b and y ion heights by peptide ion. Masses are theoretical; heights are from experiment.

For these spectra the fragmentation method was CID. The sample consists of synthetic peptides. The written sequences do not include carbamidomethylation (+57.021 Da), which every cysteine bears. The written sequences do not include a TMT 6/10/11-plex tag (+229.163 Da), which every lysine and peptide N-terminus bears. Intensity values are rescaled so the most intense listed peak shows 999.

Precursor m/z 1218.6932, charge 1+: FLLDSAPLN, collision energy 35
377.239 30 b(1)
490.323 80 b(2)
603.407 90 b(3)
718.434 549 b(4)
805.466 310 b(5)
876.503 999 b(6)
973.556 40 b(7)
1086.640 280 b(8)

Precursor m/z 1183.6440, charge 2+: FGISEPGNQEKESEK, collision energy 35
376.276 156 y(1)
377.239 94 b(1)
434.260 62 b(2)
505.318 62 y(2)
547.344 62 b(3)
592.350 187 y(3)
634.376 94 b(4)
721.393 187 y(4)
763.419 500 b(5)
802.438 312 y(10)^2
823.451 31 b(11)^2
860.472 94 b(6)
866.960 187 y(11)^2
887.972 187 b(12)^2
910.476 156 y(12)^2
917.493 125 b(7)
995.528 999 y(14)^2
1031.536 219 b(8)
1078.651 125 y(5)
1159.594 687 b(9)
1207.693 94 y(6)
1288.637 312 b(10)
1603.869 999 y(10)
1645.895 31 b(11)
1774.938 94 b(12)
1861.970 31 b(13)
1933.028 31 y(13)
1990.049 156 y(14)
1991.012 312 b(14)

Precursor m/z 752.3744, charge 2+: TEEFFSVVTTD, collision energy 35
235.092 100 y(2)
331.218 50 b(1)
336.140 400 y(3)
435.209 300 y(4)
460.260 50 b(2)
534.277 100 y(5)
589.303 100 b(3)
621.309 250 y(6)
736.371 250 b(4)
768.377 100 y(7)
883.440 200 b(5)
915.446 50 y(8)
970.472 100 b(6)
1069.540 749 b(7)
1168.609 999 b(8)
1269.656 200 b(9)

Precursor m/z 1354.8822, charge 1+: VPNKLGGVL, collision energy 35
815.555 30 y(6)
897.592 100 b(4)
929.598 10 y(7)
1010.676 150 b(5)
1026.651 999 y(8)
1067.698 60 b(6)
1124.719 110 b(7)
1223.788 300 b(8)

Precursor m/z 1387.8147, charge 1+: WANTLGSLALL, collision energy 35
416.250 20 b(1)
487.287 20 b(2)
601.330 30 b(3)
702.377 70 b(4)
787.492 20 y(8)
815.461 100 b(5)
872.483 40 b(6)
901.535 30 y(9)
959.515 140 b(7)
1072.599 230 b(8)
1143.636 689 b(9)
1256.720 999 b(10)

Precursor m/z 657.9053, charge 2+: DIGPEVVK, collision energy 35
345.197 889 b(1)
352.231 20 y(4)^2
376.276 709 y(1)
400.758 50 y(5)^2
429.268 30 y(6)^2
458.281 509 b(2)
475.344 360 y(2)
485.810 40 y(7)^2
515.303 460 b(3)
574.413 340 y(3)
612.355 90 b(4)
703.455 50 y(4)
741.398 370 b(5)
800.508 500 y(5)
840.466 350 b(6)
857.529 999 y(6)
939.535 350 b(7)
970.613 460 y(7)

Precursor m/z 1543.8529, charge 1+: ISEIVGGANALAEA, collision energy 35
559.329 300 b(3)
672.413 390 b(4)
771.481 629 b(5)
828.503 300 b(6)
885.524 280 b(7)
956.561 420 b(8)
985.531 10 y(11)
1070.604 529 b(9)
1141.641 849 b(10)
1254.725 999 b(11)
1325.763 849 b(12)
1454.805 929 b(13)